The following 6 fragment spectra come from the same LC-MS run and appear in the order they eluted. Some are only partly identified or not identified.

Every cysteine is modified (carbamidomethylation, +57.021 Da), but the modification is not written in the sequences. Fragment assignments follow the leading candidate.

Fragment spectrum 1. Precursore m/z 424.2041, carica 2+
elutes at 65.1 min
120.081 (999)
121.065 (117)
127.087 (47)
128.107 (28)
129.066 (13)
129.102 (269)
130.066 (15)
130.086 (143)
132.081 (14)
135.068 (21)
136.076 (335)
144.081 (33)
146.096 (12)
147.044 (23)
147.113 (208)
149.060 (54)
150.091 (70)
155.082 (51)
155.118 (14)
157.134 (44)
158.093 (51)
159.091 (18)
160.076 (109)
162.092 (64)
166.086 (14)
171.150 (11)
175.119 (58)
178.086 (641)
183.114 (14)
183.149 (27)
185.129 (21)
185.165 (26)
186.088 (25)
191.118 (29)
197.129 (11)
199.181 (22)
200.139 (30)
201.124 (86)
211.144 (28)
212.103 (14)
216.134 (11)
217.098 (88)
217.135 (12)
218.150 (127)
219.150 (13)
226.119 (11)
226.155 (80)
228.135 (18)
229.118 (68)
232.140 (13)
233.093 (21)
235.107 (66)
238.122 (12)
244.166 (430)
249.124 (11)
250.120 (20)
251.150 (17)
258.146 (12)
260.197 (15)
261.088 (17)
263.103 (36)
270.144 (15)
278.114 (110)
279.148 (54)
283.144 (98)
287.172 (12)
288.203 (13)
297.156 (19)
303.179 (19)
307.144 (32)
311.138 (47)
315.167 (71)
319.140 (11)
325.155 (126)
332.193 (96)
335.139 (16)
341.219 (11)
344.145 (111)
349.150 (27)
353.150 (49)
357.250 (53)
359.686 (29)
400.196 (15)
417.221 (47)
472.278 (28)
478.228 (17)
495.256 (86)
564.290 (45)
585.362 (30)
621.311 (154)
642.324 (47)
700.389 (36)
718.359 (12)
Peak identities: nothing assigned
Likeliest peptide: no reliable match
Measured neutral mass: 846.394 Da

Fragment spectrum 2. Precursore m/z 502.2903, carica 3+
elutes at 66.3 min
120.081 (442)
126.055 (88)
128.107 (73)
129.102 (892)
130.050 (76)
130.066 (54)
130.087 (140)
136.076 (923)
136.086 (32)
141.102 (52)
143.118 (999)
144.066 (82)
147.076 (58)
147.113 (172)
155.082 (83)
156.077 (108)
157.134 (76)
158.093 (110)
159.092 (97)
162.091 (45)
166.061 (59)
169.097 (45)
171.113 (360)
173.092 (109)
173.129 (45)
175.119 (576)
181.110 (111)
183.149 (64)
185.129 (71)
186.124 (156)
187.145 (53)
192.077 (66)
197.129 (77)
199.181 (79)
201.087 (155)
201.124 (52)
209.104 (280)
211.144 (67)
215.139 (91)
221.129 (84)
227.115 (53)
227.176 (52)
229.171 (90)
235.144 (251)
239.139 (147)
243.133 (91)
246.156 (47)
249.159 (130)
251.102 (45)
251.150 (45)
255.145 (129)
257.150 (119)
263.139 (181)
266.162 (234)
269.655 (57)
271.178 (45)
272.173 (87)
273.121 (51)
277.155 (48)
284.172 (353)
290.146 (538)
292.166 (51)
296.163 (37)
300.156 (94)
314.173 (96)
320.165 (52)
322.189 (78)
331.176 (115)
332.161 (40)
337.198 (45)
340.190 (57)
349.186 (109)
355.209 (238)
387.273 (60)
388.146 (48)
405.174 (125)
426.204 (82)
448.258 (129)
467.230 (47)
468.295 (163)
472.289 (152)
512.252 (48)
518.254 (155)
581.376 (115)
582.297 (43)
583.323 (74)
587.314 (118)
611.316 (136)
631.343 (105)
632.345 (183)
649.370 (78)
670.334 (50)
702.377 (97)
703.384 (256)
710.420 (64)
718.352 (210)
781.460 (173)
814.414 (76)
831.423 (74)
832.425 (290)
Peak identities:
m/z 147.113: y_1
m/z 284.172: y_2
m/z 355.209: y_3
m/z 468.295: y_4
m/z 581.376: y_5
m/z 710.420: y_6
m/z 781.460: y_7
m/z 186.124: b_2
m/z 349.186: b_3
m/z 448.258: b_4
m/z 611.316: b_5
m/z 129.102: y_1-H2O
m/z 130.087: y_1-NH3
m/z 266.162: y_2-H2O
m/z 337.198: y_3-H2O
m/z 169.097: b_2-NH3
m/z 331.176: b_3-H2O
m/z 332.161: b_3-NH3
m/z 583.323: a_5
m/z 296.163: int. IAE-H2O
m/z 314.173: int. IAE
m/z 322.189: int. LAH
m/z 426.204: int. YVY
m/z 136.076: Imm-Y
Likeliest peptide: GKYVYIAELLAHK
Reliability: 0.99
Other contenders: none
Elemental formula: C72H113N17O18; Error: +2.7 ppm; Measured neutral mass: 1503.849 Da

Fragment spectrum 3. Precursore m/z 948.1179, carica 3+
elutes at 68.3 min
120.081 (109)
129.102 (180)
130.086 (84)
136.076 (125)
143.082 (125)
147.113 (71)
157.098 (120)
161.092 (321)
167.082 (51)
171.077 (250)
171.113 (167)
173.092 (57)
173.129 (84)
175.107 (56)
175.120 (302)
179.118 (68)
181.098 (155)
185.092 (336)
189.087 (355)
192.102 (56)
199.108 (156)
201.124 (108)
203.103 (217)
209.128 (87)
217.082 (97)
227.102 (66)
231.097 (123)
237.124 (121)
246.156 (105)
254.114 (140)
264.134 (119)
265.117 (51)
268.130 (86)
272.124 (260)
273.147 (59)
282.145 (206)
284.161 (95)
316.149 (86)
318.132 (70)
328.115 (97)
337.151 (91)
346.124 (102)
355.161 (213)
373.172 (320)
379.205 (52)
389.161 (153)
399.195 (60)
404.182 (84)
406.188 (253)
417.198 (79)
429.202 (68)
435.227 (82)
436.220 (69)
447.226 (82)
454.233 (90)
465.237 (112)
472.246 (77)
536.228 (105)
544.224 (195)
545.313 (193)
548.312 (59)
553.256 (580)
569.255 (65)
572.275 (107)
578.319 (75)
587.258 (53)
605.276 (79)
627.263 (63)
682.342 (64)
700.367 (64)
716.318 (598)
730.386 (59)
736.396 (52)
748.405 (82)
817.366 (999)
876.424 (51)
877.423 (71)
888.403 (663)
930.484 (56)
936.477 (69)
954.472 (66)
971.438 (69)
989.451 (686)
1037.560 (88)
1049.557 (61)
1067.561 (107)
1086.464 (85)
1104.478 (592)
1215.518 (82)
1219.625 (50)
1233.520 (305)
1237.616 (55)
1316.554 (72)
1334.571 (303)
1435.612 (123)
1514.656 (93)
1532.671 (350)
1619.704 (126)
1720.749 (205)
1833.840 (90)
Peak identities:
m/z 175.120: y_1
m/z 246.156: y_2
m/z 406.188: y_3
m/z 553.256: y_4
m/z 716.318: y_5
m/z 817.366: y_6
m/z 888.403: y_7
m/z 989.451: y_8
m/z 1104.478: y_9
m/z 189.087: b_2
m/z 605.276: b_6
m/z 389.161: y_3-NH3
m/z 536.228: y_4-NH3
m/z 971.438: y_8-H2O
m/z 1086.464: y_9-H2O
m/z 544.224: y_9-NH3 2+
m/z 171.077: b_2-H2O
m/z 161.092: a_2
m/z 143.082: int. AA
m/z 173.092: int. TA
m/z 173.129: int. SL-CO
m/z 201.124: int. SL
m/z 217.082: int. N(deam)T
m/z 237.124: int. TY-CO
m/z 265.117: int. TY
m/z 316.149: int. SLN(deam)
m/z 417.198: int. TSLN(deam)
m/z 120.081: Imm-F
m/z 136.076: Imm-Y
Likeliest peptide: STSLN(deam)TVTLQM(ox)TSLTAADTATYFCAR via the M+1 peak
Reliability: 0.90
Other contenders: none
Elemental formula: C119H193N31O45S2; Measured neutral mass: 2841.332 Da (M+1 peak)

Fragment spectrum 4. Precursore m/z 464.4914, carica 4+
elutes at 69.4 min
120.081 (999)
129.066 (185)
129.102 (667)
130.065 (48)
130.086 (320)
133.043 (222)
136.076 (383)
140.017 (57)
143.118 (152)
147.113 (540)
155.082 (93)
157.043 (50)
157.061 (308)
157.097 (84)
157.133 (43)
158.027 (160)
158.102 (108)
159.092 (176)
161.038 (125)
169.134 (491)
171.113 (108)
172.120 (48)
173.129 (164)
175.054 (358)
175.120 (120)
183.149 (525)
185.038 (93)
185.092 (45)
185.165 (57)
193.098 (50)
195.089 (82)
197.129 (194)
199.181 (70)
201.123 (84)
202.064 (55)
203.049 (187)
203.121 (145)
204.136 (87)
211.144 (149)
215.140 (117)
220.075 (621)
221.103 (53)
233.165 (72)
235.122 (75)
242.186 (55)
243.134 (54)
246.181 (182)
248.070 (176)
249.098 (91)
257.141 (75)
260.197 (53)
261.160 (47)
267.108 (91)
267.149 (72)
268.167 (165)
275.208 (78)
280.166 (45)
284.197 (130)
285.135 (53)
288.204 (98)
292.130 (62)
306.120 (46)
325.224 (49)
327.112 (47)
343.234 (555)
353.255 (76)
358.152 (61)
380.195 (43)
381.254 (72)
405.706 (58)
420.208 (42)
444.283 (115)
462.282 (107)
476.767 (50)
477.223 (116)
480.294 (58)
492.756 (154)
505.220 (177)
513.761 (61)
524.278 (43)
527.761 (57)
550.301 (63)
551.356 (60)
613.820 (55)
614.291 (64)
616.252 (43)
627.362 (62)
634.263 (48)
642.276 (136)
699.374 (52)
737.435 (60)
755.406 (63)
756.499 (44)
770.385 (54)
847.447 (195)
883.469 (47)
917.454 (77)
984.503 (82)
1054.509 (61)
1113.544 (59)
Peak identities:
m/z 147.113: y_1
m/z 246.181: y_2
m/z 343.234: y_3
m/z 172.120: y_3 2+
m/z 480.294: y_4
m/z 627.362: y_5
m/z 847.447: y_7
m/z 984.503: y_8
m/z 492.756: y_8 2+
m/z 1113.544: y_9
m/z 613.820: y_10 2+
m/z 248.070: b_2
m/z 614.291: b_11 2+
m/z 129.102: y_1-H2O
m/z 130.086: y_1-NH3
m/z 325.224: y_3-H2O
m/z 462.282: y_4-H2O
m/z 327.112: b_3-H2O
m/z 133.043: a_1
m/z 220.075: a_2
m/z 268.167: int. PLG
m/z 284.197: int. LGL
m/z 358.152: int. HGY
m/z 380.195: int. IEH
m/z 505.220: int. HGYF
m/z 120.081: Imm-F
m/z 136.076: Imm-Y
Likeliest peptide: CSPLGLIEHGYFHPVK via the M+1 peak
Reliability: 0.99
Other contenders: none
Elemental formula: C86H128N22O22S; Measured neutral mass: 1853.936 Da (M+1 peak)

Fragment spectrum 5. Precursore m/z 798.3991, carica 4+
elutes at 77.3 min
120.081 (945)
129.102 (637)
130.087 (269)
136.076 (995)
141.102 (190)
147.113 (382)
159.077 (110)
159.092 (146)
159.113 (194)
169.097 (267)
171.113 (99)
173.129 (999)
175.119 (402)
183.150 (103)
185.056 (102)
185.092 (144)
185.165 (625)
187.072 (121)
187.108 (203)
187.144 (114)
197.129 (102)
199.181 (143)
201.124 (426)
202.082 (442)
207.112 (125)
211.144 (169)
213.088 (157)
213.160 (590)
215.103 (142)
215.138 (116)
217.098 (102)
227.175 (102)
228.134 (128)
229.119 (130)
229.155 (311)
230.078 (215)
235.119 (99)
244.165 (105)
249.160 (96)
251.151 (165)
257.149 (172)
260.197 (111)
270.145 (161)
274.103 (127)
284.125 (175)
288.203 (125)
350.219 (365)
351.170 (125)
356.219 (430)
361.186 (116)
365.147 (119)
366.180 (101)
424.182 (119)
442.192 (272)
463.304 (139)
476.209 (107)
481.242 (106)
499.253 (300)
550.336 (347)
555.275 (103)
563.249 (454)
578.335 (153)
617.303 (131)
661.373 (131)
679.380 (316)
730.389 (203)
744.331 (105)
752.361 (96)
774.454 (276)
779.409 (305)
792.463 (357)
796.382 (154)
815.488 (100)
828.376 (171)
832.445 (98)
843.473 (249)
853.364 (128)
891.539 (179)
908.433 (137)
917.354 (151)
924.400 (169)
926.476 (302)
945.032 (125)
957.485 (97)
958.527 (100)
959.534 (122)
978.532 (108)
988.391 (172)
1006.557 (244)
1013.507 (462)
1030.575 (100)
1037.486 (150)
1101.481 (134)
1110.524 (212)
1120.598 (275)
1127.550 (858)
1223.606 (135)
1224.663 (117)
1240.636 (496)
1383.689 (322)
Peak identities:
m/z 147.113: y_1
m/z 351.170: y_3
m/z 563.249: y_5
m/z 917.354: y_8
m/z 988.391: y_9
m/z 1101.481: y_10
m/z 744.331: y_14 2+
m/z 828.376: y_16 2+
m/z 213.160: b_2
m/z 350.219: b_3
m/z 463.304: b_4
m/z 578.335: b_5
m/z 679.380: b_6
m/z 792.463: b_7
m/z 891.539: b_8
m/z 1006.557: b_9
m/z 1120.598: b_10
m/z 129.102: y_1-H2O
m/z 130.087: y_1-NH3
m/z 499.253: y_5-CH4SO
m/z 853.364: y_8-CH4SO
m/z 924.400: y_9-CH4SO
m/z 1037.486: y_10-CH4SO
m/z 796.382: y_16-CH4SO 2+
m/z 661.373: b_6-H2O
m/z 774.454: b_7-H2O
m/z 185.165: a_2
m/z 550.336: a_5
m/z 270.145: int. PAT
m/z 274.103: int. TGD
m/z 284.125: int. DPA
m/z 366.180: int. HLD
m/z 442.192: int. PATGD
m/z 555.275: int. PATGDI
Likeliest peptide: VIHLDTLVDNLSVDPATGDILAGCHPN(deam)GM(ox)K via the M+1 peak
Reliability: 0.90
Other contenders: none
Elemental formula: C136H221N37O47S2; Measured neutral mass: 3189.567 Da (M+1 peak)

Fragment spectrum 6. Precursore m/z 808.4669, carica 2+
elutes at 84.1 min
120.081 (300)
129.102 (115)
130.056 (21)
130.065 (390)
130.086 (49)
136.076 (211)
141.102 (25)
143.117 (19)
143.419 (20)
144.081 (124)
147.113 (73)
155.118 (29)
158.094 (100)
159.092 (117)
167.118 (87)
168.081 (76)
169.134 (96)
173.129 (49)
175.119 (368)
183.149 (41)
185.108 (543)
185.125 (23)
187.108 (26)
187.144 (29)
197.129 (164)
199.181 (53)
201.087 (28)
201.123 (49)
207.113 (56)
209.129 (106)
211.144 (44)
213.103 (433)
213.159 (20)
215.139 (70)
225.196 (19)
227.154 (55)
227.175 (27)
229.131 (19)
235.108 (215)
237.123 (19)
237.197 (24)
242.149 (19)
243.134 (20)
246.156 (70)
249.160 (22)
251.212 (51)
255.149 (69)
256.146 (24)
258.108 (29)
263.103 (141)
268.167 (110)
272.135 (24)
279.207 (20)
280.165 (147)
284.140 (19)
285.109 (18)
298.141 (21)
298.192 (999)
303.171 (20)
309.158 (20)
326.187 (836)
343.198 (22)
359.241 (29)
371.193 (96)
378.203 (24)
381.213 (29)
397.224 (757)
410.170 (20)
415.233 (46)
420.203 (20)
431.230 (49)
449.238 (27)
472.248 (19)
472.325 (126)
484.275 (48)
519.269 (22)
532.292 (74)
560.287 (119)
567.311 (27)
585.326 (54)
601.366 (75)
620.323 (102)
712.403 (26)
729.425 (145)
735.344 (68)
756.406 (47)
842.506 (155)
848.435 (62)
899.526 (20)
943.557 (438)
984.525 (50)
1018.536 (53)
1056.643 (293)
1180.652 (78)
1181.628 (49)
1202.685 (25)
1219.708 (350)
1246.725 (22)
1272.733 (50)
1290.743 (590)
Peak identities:
m/z 175.119: y_1
m/z 246.156: y_2
m/z 359.241: y_3
m/z 472.325: y_4
m/z 601.366: y_5
m/z 729.425: y_6
m/z 842.506: y_7
m/z 943.557: y_8
m/z 1056.643: y_9
m/z 1219.708: y_10
m/z 1290.743: y_11
m/z 326.187: b_2
m/z 397.224: b_3
m/z 560.287: b_4
m/z 158.094: y_1-NH3
m/z 229.131: y_2-NH3
m/z 712.403: y_6-NH3
m/z 1202.685: y_10-NH3
m/z 1272.733: y_11-H2O
m/z 756.406: b_6-H2O
m/z 298.192: a_2
m/z 532.292: a_4
m/z 187.144: int. LT-CO
m/z 197.129: int. LT-H2O
m/z 199.181: int. LL-CO
m/z 207.113: int. AY-CO
m/z 215.139: int. LT
m/z 227.175: int. LL
m/z 235.108: int. AY
m/z 242.149: int. IQ
m/z 243.134: int. EL
m/z 258.108: int. QE
m/z 343.198: int. TIQ
m/z 371.193: int. IQE
m/z 378.203: int. YLT
m/z 449.238: int. AYLT
m/z 484.275: int. IQEL
m/z 136.076: Imm-Y
m/z 159.092: Imm-W
Likeliest peptide: (+26)-LWAYLTIQELLAR
Reliability: 0.80
Other contenders: something unlisted - 0.20
Measured neutral mass: 1614.919 Da

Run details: Protease used: trypsin. Instrument used: Q Exactive. Fragmentation used: HCD.